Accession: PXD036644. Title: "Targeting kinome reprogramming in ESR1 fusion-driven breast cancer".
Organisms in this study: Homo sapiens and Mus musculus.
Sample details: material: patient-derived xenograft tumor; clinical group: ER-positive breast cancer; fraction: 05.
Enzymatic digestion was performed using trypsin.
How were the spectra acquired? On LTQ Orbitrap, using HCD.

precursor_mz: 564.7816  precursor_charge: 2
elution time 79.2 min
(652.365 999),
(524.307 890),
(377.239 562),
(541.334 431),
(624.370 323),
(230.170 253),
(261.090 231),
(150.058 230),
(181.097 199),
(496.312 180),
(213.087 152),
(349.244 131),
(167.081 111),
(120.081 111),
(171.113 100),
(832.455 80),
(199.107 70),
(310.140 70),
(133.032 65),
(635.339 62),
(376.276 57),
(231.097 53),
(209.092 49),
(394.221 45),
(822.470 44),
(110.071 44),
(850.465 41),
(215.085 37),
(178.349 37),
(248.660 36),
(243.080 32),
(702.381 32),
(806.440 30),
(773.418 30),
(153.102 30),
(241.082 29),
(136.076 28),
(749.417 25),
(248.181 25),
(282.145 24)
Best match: (tmt)-FFQPTEM
Posterior probability: 0.99
Other candidates: nothing close
Error: -3.3 ppm
Explained intensity: 79%
Bond coverage: 6 of 6
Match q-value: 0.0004
Peaks accounted for: 120.081 -> Imm-F, 150.058 -> y1, 171.113 -> internal PT-28, 181.097 -> internal PT-18, 199.107 -> internal PT, 213.087 -> internal TE-18, 230.170 -> whole tag, 231.097 -> internal TE, 261.090 -> y2-18, 349.244 -> a1, 377.239 -> b1, 496.312 -> a2, 524.307 -> b2, 624.370 -> a3, 635.339 -> b3-17, 652.365 -> b3, 749.417 -> b4, 822.470 -> a5, 832.455 -> b5-18, 850.465 -> b5